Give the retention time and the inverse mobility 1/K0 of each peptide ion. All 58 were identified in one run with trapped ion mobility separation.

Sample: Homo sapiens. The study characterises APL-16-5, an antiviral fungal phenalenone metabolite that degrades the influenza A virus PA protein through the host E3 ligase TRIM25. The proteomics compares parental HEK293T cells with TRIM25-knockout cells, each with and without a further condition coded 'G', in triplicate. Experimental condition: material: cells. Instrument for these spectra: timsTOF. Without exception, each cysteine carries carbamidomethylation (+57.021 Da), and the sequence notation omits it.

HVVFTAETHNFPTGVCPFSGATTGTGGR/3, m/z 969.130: 48.8 min, 1/K0 1.028
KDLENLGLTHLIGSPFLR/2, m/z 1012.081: 69.6 min, 1/K0 1.222
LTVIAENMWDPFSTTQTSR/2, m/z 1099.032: 79.2 min, 1/K0 1.229
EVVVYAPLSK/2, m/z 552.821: 40.2 min, 1/K0 0.897
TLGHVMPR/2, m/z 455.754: 12.1 min, 1/K0 0.838
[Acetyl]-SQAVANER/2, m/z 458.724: 6.6 min, 1/K0 0.827
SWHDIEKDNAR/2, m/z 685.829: 10.4 min, 1/K0 0.991
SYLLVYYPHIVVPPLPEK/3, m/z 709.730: 78.5 min, 1/K0 0.950
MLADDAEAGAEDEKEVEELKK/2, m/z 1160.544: 32.6 min, 1/K0 1.272
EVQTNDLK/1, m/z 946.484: 8.9 min, 1/K0 1.107
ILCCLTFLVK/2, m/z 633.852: 70.6 min, 1/K0 0.951
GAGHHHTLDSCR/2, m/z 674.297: 1.9 min, 1/K0 0.962
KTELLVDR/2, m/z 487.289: 15.7 min, 1/K0 0.850
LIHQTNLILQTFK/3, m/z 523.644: 51.0 min, 1/K0 0.838
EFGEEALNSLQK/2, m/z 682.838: 42.5 min, 1/K0 0.970
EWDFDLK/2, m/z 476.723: 53.2 min, 1/K0 0.854
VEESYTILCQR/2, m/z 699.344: 36.2 min, 1/K0 0.987
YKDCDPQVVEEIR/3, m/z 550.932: 27.0 min, 1/K0 0.789
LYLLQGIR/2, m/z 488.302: 56.0 min, 1/K0 0.882
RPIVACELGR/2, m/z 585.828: 19.4 min, 1/K0 0.910
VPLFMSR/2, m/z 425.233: 40.7 min, 1/K0 0.797
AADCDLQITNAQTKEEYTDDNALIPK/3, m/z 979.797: 47.0 min, 1/K0 1.208
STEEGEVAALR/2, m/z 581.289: 21.3 min, 1/K0 0.896
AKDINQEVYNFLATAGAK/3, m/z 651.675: 66.3 min, 1/K0 0.904
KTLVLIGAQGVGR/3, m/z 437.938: 35.0 min, 1/K0 0.805
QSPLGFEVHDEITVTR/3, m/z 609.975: 47.9 min, 1/K0 0.837
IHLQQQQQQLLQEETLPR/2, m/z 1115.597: 42.1 min, 1/K0 1.244
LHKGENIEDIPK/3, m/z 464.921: 13.1 min, 1/K0 0.819
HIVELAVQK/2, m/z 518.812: 20.7 min, 1/K0 0.882
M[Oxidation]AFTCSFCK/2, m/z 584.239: 26.5 min, 1/K0 0.889
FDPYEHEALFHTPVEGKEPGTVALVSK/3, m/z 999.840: 50.4 min, 1/K0 1.100
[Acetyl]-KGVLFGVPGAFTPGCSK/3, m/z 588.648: 64.4 min, 1/K0 0.815
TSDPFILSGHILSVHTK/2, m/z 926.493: 52.5 min, 1/K0 1.194
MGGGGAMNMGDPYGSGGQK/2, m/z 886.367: 27.3 min, 1/K0 1.074
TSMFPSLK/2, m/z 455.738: 42.9 min, 1/K0 0.812
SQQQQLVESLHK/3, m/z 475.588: 20.6 min, 1/K0 0.777
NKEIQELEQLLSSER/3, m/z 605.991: 67.8 min, 1/K0 0.868
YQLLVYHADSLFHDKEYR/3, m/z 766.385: 49.4 min, 1/K0 1.008
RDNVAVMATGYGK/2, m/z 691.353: 20.1 min, 1/K0 0.974
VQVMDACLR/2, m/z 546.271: 30.5 min, 1/K0 0.881
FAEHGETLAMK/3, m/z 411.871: 18.5 min, 1/K0 0.805
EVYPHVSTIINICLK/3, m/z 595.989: 61.9 min, 1/K0 0.800
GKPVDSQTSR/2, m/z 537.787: 3.3 min, 1/K0 0.854
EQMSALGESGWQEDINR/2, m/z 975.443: 46.5 min, 1/K0 1.152
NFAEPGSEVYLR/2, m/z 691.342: 41.8 min, 1/K0 0.973
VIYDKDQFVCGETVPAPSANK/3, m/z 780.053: 37.6 min, 1/K0 0.929
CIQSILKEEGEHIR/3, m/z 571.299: 33.0 min, 1/K0 0.852
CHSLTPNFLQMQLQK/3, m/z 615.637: 54.5 min, 1/K0 0.839
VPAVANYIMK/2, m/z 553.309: 46.6 min, 1/K0 0.906
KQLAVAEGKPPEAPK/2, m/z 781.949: 12.1 min, 1/K0 1.047
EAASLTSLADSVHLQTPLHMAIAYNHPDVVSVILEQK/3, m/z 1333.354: 81.0 min, 1/K0 1.345
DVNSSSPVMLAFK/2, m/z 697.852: 59.1 min, 1/K0 0.971
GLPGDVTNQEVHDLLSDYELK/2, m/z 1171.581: 72.9 min, 1/K0 1.297
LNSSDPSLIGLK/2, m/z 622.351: 41.7 min, 1/K0 0.936
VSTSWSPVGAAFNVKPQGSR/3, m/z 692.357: 50.1 min, 1/K0 0.847
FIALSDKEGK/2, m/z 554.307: 19.6 min, 1/K0 0.940
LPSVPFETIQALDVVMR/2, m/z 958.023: 87.7 min, 1/K0 1.154
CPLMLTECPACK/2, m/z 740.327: 37.1 min, 1/K0 1.015